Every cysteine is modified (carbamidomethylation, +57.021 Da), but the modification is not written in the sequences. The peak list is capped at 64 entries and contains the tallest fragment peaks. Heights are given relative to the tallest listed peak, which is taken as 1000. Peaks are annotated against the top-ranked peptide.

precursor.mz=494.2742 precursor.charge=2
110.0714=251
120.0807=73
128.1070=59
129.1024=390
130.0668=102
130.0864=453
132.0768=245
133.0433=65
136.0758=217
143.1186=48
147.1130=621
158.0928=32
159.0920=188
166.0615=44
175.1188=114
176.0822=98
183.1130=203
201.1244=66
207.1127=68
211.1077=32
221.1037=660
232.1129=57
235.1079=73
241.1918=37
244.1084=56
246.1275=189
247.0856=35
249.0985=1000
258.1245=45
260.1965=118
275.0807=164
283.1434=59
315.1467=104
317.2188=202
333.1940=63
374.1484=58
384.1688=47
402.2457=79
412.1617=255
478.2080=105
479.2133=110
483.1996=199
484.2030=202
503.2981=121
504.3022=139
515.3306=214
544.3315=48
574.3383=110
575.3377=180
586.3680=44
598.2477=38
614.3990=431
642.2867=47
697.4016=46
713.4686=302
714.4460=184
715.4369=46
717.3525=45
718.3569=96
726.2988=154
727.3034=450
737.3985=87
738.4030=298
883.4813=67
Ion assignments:
175.1188 y1 +R
402.2457 y3 +NL
515.3306 y4 +L
614.3990 y5 +V
713.4686 y6 +V
275.0807 b2 +NC
374.1484 b3 +V
158.0928 y1-NH3
247.0856 a2
133.0433 immonium C(cam)
Best match: NCVVLNLR
Posterior probability: 90%
Alternative assignments: none
Modifications: only the fixed ones | Formula: C41H74N14O12S | Calculated mass: 986.5331 Da | Bond coverage: 5 of 7 | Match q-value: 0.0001 | From protein: Uncharacterized protein (e96h0303, Q402D2) | Species: Bombyx mori | Measured neutral mass: 986.534 Da | Stretches of unproven order: N1-C2, N6-L7

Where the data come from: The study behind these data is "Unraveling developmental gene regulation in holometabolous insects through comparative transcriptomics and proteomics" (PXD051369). Sample organism: Bombyx mori. The digest was prepared with trypsin. Spectra were acquired by HCD fragmentation; the instrument was Orbitrap Exploris 480.